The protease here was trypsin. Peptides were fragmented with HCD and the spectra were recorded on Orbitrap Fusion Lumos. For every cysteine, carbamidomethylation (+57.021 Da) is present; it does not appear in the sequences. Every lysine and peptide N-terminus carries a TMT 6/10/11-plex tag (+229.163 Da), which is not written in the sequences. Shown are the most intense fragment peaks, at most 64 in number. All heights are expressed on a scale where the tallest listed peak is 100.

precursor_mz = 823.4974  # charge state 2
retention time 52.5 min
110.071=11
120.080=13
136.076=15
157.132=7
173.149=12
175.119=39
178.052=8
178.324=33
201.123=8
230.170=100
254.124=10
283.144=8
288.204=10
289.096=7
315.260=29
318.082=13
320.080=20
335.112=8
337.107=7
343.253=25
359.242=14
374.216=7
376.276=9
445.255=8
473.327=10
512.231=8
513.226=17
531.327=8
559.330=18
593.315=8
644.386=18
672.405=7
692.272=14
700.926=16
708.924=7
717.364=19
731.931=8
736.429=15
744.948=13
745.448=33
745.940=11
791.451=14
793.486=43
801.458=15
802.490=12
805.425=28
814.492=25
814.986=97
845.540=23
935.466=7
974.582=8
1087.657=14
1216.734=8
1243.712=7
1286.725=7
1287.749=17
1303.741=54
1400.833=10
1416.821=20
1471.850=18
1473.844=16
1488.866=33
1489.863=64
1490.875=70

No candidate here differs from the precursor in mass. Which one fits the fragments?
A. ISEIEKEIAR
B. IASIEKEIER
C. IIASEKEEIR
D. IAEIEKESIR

Option A: ISEIEKEIAR.

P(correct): 99%
Peak labels: y1 +R at 175.12, y3 +IA at 359.24, y5 +KE at 845.54, y6 +E at 974.58, y7 +I at 1087.66, y8 +E at 1216.73, y9 +S at 1303.74, b1 +I at 343.25, b3 +SE at 559.33, b4 +I at 672.41, b5 +E at 801.46, b7 +KE at 1287.75, b7(2+) at 644.39, b8 +I at 1400.83, b8(2+) at 700.93, b9 +A at 1471.85, b9(2+) at 736.43, y9-NH3 at 1286.73, a1 at 315.26, a3 at 531.33, parent-H2O(2+) at 814.49, parent-NH3(2+) at 814.99, whole tag at 230.17